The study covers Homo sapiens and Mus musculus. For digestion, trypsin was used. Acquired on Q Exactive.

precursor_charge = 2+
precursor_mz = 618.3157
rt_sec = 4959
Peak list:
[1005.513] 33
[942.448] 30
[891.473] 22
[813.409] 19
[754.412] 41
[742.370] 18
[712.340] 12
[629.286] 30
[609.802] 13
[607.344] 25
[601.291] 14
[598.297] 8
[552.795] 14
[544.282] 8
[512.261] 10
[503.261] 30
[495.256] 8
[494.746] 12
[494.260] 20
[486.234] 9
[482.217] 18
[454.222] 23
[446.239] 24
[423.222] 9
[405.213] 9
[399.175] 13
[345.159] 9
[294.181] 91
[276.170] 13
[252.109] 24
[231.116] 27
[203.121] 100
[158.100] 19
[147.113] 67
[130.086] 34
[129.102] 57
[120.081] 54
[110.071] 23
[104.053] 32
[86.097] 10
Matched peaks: 147.113 y1 +K; 294.181 y2 +F; 423.222 y3 +E; 494.260 y4 +A; 607.344 y5 +I; 754.412 y6 +F; 891.473 y7 +H; 446.239 y7++; 1005.513 y8 +N; 503.261 y8++; 552.795 y9++ +V; 231.116 b2 +MV; 345.159 b3 +N; 482.217 b4 +H; 629.286 b5 +F; 742.370 b6 +I; 813.409 b7 +A; 942.448 b8 +E; 129.102 y1-H2O; 130.086 y1-NH3; 276.170 y2-H2O; 405.213 y3-H2O; 494.746 y8-NH3++; 544.282 y9-NH3++; 203.121 a2; 454.222 a4; 601.291 a5; 609.802 prec-NH3++; 252.109 int NH; 399.175 int NHF; 512.261 int NHFI; 86.097 immonium L/I; 104.053 immonium M; 110.071 immonium H; 120.081 immonium F
First choice: MVNHFIAEFK (secure)
Modifications: none | Chemical formula: C58H86N14O14S | Theoretical neutral mass: 1234.6169 Da | Backbone bonds with an ion: 9 of 9